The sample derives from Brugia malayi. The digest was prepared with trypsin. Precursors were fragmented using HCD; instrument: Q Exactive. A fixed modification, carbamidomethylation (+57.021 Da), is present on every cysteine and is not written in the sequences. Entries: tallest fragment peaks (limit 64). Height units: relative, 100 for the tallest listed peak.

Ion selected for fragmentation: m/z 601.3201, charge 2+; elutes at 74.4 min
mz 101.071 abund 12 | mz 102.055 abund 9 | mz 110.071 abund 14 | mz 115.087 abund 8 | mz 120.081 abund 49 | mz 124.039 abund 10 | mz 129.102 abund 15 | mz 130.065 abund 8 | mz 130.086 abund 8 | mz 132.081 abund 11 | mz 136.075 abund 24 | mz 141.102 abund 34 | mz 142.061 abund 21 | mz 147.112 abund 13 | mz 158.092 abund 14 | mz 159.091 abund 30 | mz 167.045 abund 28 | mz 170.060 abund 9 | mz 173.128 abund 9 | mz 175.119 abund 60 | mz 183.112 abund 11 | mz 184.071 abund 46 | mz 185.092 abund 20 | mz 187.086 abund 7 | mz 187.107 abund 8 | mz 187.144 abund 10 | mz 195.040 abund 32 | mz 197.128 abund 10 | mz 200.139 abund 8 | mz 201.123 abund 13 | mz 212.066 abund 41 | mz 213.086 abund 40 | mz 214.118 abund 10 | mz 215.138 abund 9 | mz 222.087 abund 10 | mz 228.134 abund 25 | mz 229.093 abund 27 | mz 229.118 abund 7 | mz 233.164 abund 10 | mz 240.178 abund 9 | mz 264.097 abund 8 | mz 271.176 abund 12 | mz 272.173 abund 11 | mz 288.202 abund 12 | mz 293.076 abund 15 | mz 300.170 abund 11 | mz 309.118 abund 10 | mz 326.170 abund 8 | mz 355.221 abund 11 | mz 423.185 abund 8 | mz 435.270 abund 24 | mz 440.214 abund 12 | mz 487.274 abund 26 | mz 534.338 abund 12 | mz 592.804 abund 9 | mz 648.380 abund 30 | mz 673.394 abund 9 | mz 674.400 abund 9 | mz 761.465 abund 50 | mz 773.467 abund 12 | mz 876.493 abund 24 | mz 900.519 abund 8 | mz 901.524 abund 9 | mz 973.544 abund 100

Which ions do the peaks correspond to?
  120.081 F immonium
  158.092 y1-NH3
  175.119 y1
  185.092 int. PD-CO
  200.139 int. LN-CO
  201.123 int. DL-CO
  212.066 b2-NH3
  213.086 int. PD
  214.118 int. NV
  228.134 int. LN
  229.093 b2
  229.118 int. DL
  271.176 y2-NH3
  288.202 y2
  309.118 b3-NH3
  326.170 int. PDL
  435.270 y3
  440.214 int. NPDL
  487.274 y8++
  534.338 y4
  592.804 parent-NH3++
  648.380 y5
  761.465 y6
  876.493 y7
  973.544 y8

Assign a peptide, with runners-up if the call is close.
NNPDLNVFLR
Chance of being right: 0.99

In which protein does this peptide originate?
BMA-NPP-12 (bma-npp-12, A0A0H5S8B8), residues 1395 to 1404.

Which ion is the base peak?
At m/z 973.544 the ion is y8, which denotes the last 8 residues (PDLNVFLR), charge 1+.